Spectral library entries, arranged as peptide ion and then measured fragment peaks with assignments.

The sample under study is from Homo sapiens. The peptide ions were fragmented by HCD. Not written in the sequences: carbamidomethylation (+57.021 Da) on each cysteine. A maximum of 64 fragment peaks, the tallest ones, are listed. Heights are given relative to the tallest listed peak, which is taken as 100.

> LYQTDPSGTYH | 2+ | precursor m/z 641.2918
110.07	8 (Imm-H)
136.08	44 (Imm-Y)
156.08	25 (y1)
181.10	3
195.08	4
212.10	4 (internal QT-H2O)
213.09	5 (internal DP)
230.11	3 (internal QT)
235.12	13
249.16	57 (a2)
267.11	4
277.15	18 (b2)
292.13	13 (internal YQ)
294.95	11
314.16	5
315.04	14
319.14	14 (y2)
325.15	3
327.13	9 (internal QTD-H2O)
331.15	12 (y6++)
343.16	4 (internal PSGT)
345.14	4 (internal QTD)
405.21	10 (b3)
477.21	13 (y4)
485.21	3
494.21	19 (y9-H2O++)
496.99	3
497.28	3
498.27	3
498.60	4
503.21	4 (y9++)
506.22	9 (internal PSGTY)
530.61	9
562.96	3
564.24	11 (y5)
595.32	4
595.65	4
595.98	3
613.77	3
623.31	5
625.27	3
625.64	4
625.98	15
626.31	10
635.00	9
635.33	11
643.28	12 (y6-H2O)
661.29	100 (y6)
698.36	5
708.41	5
746.89	9
776.31	17 (y7)
795.42	25
835.43	3
843.94	15
850.35	3
877.37	39 (y8)
892.96	7
970.38	3
978.99	3
987.41	10 (y9-H2O)
988.40	19 (y9-NH3)
1005.43	8 (y9)
1023.15	3
Confidence: confident